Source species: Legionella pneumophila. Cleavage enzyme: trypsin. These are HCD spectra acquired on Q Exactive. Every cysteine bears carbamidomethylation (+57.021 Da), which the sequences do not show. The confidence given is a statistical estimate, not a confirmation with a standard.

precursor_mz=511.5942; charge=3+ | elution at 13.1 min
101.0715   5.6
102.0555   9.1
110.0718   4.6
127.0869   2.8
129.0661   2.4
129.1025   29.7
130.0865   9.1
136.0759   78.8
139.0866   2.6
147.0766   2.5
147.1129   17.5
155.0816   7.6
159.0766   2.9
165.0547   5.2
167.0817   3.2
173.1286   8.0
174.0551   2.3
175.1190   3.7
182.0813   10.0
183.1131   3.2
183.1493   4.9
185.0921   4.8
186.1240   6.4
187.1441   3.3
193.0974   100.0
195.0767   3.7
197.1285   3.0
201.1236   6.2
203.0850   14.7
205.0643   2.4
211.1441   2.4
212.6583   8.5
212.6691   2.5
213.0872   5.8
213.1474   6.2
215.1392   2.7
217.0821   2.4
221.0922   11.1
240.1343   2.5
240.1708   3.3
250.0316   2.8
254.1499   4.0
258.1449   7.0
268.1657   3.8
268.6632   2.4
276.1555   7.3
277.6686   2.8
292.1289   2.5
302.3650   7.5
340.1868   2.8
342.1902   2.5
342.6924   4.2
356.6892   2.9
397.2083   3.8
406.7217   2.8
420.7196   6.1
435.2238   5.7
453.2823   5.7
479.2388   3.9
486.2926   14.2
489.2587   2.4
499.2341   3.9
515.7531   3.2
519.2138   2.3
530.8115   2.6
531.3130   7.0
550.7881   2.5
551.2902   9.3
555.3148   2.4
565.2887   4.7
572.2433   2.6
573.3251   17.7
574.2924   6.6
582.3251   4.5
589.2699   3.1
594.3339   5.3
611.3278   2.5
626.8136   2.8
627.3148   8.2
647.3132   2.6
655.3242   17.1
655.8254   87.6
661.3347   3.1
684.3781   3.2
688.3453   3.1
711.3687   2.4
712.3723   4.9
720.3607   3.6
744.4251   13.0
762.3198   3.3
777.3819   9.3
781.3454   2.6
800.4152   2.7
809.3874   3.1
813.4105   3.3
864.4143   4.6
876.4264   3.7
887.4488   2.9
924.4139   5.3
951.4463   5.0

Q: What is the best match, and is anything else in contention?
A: GKGPIESSGM[+15.9949]SPIEK
Est. probability: 99%

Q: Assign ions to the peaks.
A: y1 +K 147.1129, y2 +E 276.1555, y4 +PI 486.2926, y5 +S 573.3251, y6 +M[+15.9949] 720.3607, y7 +G 777.3819, y8 +S 864.4143, y9 +S 951.4463, b2 +GK 186.1240, b5 +GPI 453.2823, b6 +E 582.3251, b9 +SSG 813.4105, y1-H2O 129.1025, y1-NH3 130.0865, y2-H2O 258.1449, y5-H2O 555.3148, y8-CH4SO 800.4152, y9-CH4SO 887.4488, Imm-E 102.0555